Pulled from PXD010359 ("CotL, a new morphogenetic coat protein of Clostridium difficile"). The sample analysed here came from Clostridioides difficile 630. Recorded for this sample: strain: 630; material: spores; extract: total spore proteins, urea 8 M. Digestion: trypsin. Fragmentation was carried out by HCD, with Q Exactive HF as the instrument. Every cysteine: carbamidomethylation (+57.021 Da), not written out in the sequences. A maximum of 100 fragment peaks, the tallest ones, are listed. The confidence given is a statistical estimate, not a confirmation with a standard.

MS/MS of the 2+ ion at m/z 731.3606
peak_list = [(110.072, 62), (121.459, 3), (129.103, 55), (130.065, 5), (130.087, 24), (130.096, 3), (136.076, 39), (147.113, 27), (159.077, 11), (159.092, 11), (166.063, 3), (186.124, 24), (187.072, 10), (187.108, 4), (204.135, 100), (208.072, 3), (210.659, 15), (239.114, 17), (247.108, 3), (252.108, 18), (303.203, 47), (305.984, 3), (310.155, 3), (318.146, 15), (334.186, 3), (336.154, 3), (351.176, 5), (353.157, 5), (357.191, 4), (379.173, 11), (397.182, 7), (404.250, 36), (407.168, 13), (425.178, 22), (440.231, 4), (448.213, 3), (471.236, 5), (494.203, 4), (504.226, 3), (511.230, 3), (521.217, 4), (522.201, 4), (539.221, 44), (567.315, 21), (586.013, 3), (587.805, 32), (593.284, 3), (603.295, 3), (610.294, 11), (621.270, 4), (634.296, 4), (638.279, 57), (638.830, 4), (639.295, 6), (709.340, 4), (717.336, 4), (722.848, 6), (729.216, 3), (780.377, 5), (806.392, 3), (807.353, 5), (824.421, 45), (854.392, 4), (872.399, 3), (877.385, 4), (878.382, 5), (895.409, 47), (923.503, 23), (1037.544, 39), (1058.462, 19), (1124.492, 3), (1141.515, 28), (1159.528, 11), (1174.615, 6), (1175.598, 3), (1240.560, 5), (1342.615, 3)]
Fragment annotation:
| m/z | ion |
|---|---|
| 110.072 | imm H |
| 129.103 | y_1-H2O |
| 130.087 | y_1-NH3 |
| 136.076 | imm Y |
| 147.113 | y_1 |
| 159.077 | a_2 |
| 159.092 | imm W |
| 186.124 | y_2-H2O |
| 187.072 | b_2 |
| 187.108 | y_2-NH3 |
| 204.135 | y_2 |
| 239.114 | internal TH |
| 252.108 | internal HN |
| 303.203 | y_3 |
| 318.146 | internal AYT-H2O |
| 336.154 | internal AYT |
| 351.176 | internal HNV |
| 353.157 | internal THN |
| 357.191 | internal VWA |
| 397.182 | a_4 |
| 404.250 | y_4 |
| 407.168 | b_4-H2O |
| 425.178 | b_4 |
| 448.213 | b_8²⁺ |
| 471.236 | internal NVWA |
| 511.230 | a_5 |
| 521.217 | b_5-H2O |
| 522.201 | b_5-NH3 |
| 539.221 | b_5 |
| 567.315 | y_5 |
| 587.805 | y_10²⁺ |
| 621.270 | b_6-NH3 |
| 722.848 | p-NH3²⁺ |
| 878.382 | b_8-NH3 |
| 895.409 | b_8 |
| 923.503 | y_8 |
| 1037.544 | y_9 |
| 1058.462 | b_9 |
| 1141.515 | b_10-H2O |
| 1159.528 | b_10 |
| 1174.615 | y_10 |
Sequence: DATHNVWAYTVGK, confident, 99%
Chemical formula: C66H96N18O20
Intensity explained: 77%
Bonds covered: 9 of 12
Protein match: YigZ family protein (CD630_07910, Q189Y5)
Organism: Clostridioides difficile